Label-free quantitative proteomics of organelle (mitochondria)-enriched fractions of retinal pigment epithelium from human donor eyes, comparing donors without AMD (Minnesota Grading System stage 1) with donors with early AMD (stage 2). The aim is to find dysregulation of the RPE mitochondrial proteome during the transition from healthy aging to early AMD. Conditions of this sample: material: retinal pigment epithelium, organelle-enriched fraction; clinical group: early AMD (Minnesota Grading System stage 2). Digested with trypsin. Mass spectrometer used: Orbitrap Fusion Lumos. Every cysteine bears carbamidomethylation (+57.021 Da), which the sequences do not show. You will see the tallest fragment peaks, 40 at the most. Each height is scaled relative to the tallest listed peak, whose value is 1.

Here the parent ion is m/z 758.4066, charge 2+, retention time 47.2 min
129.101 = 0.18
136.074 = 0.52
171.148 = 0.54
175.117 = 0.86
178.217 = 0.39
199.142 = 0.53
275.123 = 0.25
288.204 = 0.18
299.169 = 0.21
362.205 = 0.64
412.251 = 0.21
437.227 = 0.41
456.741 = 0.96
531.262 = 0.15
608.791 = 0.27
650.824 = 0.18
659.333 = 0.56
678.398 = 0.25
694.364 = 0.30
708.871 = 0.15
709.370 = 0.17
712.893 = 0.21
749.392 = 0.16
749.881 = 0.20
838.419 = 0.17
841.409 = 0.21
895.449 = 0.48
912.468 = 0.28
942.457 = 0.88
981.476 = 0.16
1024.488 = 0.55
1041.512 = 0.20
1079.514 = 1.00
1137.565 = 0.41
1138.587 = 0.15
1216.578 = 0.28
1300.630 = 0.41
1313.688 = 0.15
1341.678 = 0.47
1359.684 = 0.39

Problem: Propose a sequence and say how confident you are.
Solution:
1) VVYLEGCGPPLRR, probability 99%

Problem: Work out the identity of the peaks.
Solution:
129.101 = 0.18 ?
136.074 = 0.52 Y immonium
171.148 = 0.54 a(2)
175.117 = 0.86 y(1)
178.217 = 0.39 ?
199.142 = 0.53 b(2)
275.123 = 0.25 ?
288.204 = 0.18 ?
299.169 = 0.21 ?
362.205 = 0.64 b(3)
412.251 = 0.21 ?
437.227 = 0.41 ?
456.741 = 0.96 y(8)^2
531.262 = 0.15 ?
608.791 = 0.27 ?
650.824 = 0.18 y(11)-NH3^2
659.333 = 0.56 y(11)^2
678.398 = 0.25 y(6)-NH3
694.364 = 0.30 ?
708.871 = 0.15 y(12)^2
709.370 = 0.17 y(12)^2 M+1
712.893 = 0.21 ?
749.392 = 0.16 precursor-H2O^2
749.881 = 0.20 precursor-NH3^2
838.419 = 0.17 y(7)-NH3
841.409 = 0.21 ?
895.449 = 0.48 y(8)-NH3
912.468 = 0.28 y(8)
942.457 = 0.88 ?
981.476 = 0.16 ?
1024.488 = 0.55 y(9)-NH3
1041.512 = 0.20 y(9)
1079.514 = 1.00 ?
1137.565 = 0.41 y(10)-NH3
1138.587 = 0.15 ?
1216.578 = 0.28 ?
1300.630 = 0.41 y(11)-NH3
1313.688 = 0.15 a(12)
1341.678 = 0.47 b(12)
1359.684 = 0.39 ?

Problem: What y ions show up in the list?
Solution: y1, y8, y9, y11 and y12.